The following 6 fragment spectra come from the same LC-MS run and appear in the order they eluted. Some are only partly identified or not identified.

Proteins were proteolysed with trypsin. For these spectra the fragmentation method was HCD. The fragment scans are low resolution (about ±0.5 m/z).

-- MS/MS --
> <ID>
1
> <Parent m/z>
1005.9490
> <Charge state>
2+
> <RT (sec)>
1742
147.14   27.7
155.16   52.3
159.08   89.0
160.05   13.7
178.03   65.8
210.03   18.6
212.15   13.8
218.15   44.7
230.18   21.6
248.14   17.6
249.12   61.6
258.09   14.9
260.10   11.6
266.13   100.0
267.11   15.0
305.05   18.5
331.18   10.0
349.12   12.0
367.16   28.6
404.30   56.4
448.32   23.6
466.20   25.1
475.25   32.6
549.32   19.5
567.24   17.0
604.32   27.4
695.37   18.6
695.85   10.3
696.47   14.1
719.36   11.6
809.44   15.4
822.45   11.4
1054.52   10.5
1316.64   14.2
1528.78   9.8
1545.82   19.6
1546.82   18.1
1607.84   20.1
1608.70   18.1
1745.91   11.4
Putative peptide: HQTVTQNTN[Ammonia-loss]GNNDEAWAK, 25%; or HQTVTQNTNGN[Ammonia-loss]NDEAWAK, 25%; or HQTVTQNTNGNN[Ammonia-loss]DEAWAK, 25%; or something unlisted, 25%
Peak labels for the first candidate: {"147.14": "y1", "159.08": "immonium W", "218.15": "y2", "248.14": "b2-18", "249.12": "b2-17", "266.13": "b2", "349.12": "b3-18", "367.16": "b3", "404.30": "y3", "448.32": "b4-18", "466.20": "b4", "475.25": "y4", "549.32": "b5-18", "567.24": "b5", "604.32": "y5", "695.37": "b6", "719.36": "y6", "809.44": "b7", "1316.64": "y12", "1545.82": "y14", "1546.82": "y14 M+1", "1745.91": "y16"}

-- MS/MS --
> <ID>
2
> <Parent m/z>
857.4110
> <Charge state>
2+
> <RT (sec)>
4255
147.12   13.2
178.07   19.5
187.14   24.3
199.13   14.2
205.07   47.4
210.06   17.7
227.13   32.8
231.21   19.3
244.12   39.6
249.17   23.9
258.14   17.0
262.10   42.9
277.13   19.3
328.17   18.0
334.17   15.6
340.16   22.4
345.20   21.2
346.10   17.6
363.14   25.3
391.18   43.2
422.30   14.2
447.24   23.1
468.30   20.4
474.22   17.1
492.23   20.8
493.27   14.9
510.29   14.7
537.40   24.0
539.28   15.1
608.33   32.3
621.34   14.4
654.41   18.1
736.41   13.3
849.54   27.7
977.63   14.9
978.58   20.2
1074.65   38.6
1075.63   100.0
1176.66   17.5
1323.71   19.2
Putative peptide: FGGEFTPELQAN[Deamidated]FQK, 90%; or FGGEFTPELQANFQ[Deamidated]K, 5%
Modifications: deamidation on N12
Error: +1.7 ppm
Intensity explained: 56%
Bond coverage: 11 of 14
Peak labels for the first candidate: {"147.12": "y1", "187.14": "b2-18", "205.07": "b2", "244.12": "b3-18", "258.14": "y2-17", "262.10": "b3", "363.14": "a4", "391.18": "b4", "422.30": "y3", "510.29": "a5", "537.40": "y4", "608.33": "y5", "621.34": "b6-18", "736.41": "y6 or b7", "849.54": "y7", "978.58": "y8", "1075.63": "y9", "1176.66": "y10", "1323.71": "y11"}

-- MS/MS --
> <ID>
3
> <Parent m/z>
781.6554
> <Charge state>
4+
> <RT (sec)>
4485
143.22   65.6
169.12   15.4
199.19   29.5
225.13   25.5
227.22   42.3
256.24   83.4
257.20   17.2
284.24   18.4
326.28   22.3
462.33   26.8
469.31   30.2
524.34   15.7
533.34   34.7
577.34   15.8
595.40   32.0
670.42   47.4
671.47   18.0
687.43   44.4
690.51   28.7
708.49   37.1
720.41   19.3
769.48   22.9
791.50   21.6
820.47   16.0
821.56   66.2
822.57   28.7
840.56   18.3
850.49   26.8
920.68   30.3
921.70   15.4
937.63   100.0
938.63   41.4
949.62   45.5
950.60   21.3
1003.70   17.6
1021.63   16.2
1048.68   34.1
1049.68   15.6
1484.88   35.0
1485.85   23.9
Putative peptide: LLSH[Carbamidomethyl]SLLVTLAC[Carbamidomethyl]HHPSDFTPAVHASLDK, 20%; or [Carbamidomethyl]-LLSHSLLVTLAC[Carbamidomethyl]HHPSDFTPAVHASLDK, 15%; or something unlisted, 65%
Peak labels for the first candidate: {"199.19": "a2", "227.22": "b2", "462.33": "y4", "469.31": "y9^2", "533.34": "y5", "577.34": "b5-18", "595.40": "b5", "670.42": "y6", "671.47": "y6 M+1", "690.51": "b6-18", "708.49": "b6", "769.48": "y7", "820.47": "b14^2", "821.56": "b7", "822.57": "b7 M+1", "840.56": "y8", "920.68": "b8", "921.70": "b8 M+1", "937.63": "y9", "938.63": "y9 M+1", "1003.70": "b9-18", "1021.63": "b9", "1484.88": "y14 or b13-18"}

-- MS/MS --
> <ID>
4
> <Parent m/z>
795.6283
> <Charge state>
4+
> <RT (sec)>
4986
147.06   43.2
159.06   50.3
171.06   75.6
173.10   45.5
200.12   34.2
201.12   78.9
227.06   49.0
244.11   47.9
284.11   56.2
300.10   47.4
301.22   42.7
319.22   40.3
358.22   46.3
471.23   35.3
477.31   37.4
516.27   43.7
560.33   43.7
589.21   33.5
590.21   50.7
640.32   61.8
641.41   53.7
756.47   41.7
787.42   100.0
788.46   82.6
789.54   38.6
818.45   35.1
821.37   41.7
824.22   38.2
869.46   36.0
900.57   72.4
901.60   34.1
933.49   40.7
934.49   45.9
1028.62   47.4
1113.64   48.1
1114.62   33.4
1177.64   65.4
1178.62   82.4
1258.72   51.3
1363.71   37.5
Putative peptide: KDPEGLFLQDNIVAEFSVDEN[Deamidated]GHM[Oxidation]SATAK, 95%
Modifications: deamidation on N21 and oxidation on M24
Error: +2.4 ppm
Intensity explained: 39%
Bond coverage: 13 of 28
Peak labels: {"147.06": "y1", "171.06": "b3^2", "200.12": "y2-18", "244.11": "b2", "319.22": "y3", "477.31": "y5", "640.32": "b6", "787.42": "b7", "818.45": "y8", "900.57": "b8", "901.60": "b8 M+1", "933.49": "y9", "1028.62": "b9", "1177.64": "y11", "1363.71": "y13"}

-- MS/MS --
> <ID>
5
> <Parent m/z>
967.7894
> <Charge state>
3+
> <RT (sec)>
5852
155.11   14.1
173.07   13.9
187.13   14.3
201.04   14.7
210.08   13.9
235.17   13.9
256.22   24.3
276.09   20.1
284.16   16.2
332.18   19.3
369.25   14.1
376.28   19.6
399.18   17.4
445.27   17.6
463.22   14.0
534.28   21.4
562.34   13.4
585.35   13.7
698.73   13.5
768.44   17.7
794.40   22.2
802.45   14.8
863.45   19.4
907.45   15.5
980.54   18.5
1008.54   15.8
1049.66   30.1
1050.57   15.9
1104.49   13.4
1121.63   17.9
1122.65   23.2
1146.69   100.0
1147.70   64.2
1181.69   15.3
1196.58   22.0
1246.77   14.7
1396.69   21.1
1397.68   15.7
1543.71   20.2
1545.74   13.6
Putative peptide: AEGN[Ammonia-loss]GNMHITLC[Carbamidomethyl]DFIVPWDTLSATQK, 35%; or AEGNGN[Ammonia-loss]MHITLC[Carbamidomethyl]DFIVPWDTLSATQK, 35%; or something unlisted, 30%
Peak labels for the first candidate: {"201.04": "b2", "376.28": "y3", "534.28": "y5", "698.73": "b13^2", "794.40": "b8", "863.45": "y8", "907.45": "b9", "980.54": "a10", "1008.54": "b10", "1049.66": "y9", "1050.57": "y9 M+1", "1104.49": "b11-17", "1121.63": "b11", "1146.69": "y10", "1147.70": "y10 M+1", "1396.69": "b13", "1397.68": "b13 M+1", "1543.71": "b14"}

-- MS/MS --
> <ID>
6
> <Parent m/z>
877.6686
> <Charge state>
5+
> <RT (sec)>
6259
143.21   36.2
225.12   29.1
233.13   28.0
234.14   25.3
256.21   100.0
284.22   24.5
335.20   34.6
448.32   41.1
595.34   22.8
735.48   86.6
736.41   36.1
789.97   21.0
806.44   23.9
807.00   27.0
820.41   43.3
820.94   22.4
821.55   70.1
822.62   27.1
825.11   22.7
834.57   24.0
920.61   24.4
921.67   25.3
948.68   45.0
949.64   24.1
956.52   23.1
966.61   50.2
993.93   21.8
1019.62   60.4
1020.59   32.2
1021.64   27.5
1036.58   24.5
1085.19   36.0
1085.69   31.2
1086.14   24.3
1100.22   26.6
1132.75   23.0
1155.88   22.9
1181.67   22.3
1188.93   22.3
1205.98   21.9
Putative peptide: LLSH[Carbamidomethyl]SLLVTLAC[Carbamidomethyl]HHPSDFTPAVHASLDKFLANVSTVLTSK, 15%; or [Carbamidomethyl]-LLSHSLLVTLAC[Carbamidomethyl]HHPSDFTPAVHASLDKFLANVSTVLTSK, 15%; or something unlisted, 70%
Peak labels for the first candidate: {"335.20": "y3", "448.32": "y4", "595.34": "b5", "735.48": "y7", "736.41": "y7 M+1", "820.41": "b14^2", "821.55": "b7", "822.62": "b7 M+1", "834.57": "y8", "920.61": "b8", "948.68": "y9", "949.64": "y9 M+1", "1019.62": "y10", "1020.59": "y10 M+1", "1085.19": "b29^3", "1132.75": "y11", "1155.88": "y32^3", "1188.93": "y33^3"}